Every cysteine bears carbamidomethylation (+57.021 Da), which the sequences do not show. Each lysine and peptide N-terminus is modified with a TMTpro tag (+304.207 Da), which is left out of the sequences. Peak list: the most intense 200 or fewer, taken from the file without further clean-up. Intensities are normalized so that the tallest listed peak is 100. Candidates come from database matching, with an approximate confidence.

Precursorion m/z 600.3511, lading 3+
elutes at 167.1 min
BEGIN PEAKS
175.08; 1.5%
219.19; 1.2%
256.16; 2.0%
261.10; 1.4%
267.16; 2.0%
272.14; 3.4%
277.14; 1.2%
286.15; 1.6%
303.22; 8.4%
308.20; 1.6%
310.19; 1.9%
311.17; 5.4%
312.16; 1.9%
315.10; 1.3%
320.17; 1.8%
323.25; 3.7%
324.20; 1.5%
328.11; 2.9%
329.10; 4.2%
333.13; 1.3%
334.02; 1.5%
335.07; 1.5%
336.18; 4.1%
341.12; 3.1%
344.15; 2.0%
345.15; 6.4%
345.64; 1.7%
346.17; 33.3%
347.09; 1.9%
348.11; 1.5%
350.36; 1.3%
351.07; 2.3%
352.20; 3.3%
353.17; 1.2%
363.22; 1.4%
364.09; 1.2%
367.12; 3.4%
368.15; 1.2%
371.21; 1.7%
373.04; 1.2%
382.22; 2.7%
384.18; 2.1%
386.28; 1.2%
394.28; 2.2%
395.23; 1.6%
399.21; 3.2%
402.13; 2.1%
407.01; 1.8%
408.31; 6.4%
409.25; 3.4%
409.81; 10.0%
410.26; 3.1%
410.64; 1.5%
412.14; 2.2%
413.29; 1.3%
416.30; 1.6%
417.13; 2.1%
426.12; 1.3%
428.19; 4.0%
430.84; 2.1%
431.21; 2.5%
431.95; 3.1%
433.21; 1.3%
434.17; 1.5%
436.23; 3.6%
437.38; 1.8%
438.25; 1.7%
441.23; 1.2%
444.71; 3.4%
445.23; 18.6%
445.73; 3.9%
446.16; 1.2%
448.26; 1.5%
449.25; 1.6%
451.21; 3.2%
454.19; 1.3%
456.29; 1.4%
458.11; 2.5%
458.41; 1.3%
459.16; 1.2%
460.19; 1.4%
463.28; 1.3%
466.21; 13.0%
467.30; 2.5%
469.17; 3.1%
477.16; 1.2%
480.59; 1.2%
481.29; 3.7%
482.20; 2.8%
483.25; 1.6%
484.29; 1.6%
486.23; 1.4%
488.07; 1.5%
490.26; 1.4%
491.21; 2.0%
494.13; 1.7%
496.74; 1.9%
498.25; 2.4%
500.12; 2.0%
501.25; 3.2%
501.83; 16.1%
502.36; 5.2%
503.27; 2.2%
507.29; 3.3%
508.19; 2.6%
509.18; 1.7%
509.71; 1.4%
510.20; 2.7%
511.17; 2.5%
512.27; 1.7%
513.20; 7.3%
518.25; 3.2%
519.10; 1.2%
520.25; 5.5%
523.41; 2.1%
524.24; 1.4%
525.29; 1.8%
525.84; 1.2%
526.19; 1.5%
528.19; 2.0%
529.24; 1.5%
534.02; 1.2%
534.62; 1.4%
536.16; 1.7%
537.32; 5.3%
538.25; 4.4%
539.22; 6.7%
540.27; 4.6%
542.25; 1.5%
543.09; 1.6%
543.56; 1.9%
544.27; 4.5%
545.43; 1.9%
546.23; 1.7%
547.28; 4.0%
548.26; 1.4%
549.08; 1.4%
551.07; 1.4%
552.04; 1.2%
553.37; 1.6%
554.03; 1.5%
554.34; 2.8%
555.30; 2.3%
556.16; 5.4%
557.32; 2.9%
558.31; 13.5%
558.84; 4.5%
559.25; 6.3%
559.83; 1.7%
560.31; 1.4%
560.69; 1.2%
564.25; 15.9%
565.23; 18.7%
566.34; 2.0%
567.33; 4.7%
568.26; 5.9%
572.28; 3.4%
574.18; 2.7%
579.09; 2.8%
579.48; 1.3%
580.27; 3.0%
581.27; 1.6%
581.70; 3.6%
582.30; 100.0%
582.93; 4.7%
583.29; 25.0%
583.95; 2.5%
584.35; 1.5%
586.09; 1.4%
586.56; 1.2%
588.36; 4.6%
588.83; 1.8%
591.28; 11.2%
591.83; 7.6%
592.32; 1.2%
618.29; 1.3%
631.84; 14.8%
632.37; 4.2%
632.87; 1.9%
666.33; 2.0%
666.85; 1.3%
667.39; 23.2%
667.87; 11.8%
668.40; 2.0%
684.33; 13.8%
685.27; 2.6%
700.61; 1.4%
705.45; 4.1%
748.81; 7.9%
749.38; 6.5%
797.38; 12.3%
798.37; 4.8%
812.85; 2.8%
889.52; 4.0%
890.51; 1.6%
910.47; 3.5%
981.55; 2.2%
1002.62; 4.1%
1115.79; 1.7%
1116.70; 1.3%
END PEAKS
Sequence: TVSLLALIM[Oxidation]AYQR (highly likely)
Mods: oxidation on M9
Elemental formula: C75[13C]7H140N18[15N]2O22S
Explained intensity: 22%
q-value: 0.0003
Source protein: General transcription and DNA repair factor IIH helicase subunit XPD (ERCC2, P18074)
Order not fixed by the main ion series: T1-L4, Q12-R13
Peak labels: y2 at 303.22 | y3 at 466.21 | y4 at 537.32 | y5 at 684.33 | y6 at 797.38 | y7 at 910.47 | y8 at 981.55 | b4 at 705.45 | b5 2+ at 409.81 | b6 at 889.52 | b6 2+ at 445.23 | b7 at 1002.62 | b7 2+ at 501.83 | b8 2+ at 558.31 | b9 2+ at 631.84 | b10 2+ at 667.87 | a3 at 564.25 | y3 M+1 at 467.30 | y5 M+1 at 685.27 | y6 M+1 at 798.37 | b6 M+1 at 890.51

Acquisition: The biological material was derived from Homo sapiens. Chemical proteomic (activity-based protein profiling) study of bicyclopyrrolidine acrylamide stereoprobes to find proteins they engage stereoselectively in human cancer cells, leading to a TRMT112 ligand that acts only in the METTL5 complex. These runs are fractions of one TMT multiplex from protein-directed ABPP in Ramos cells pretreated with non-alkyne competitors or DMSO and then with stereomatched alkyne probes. Sample conditions: strain: Ramos; material: cells; extract: streptavidin enrichment of probe-labelled proteins (protein-directed ABPP); method: TMT multiplex, MS3, Orbitrap; multiplexed conditions: DMSO or competitors FWG-1A, FWG-1B, FWG-2A, FWG-2B (50 µM, 3 h) followed by alkyne probes FWG-3A, FWG-3B, FWG-4A, FWG-4B (10 µM, 1 h); fraction: 03. For digestion, trypsin was used. How were the ions fragmented? By CID. Fragment masses are of low resolution, good to about 0.5 m/z.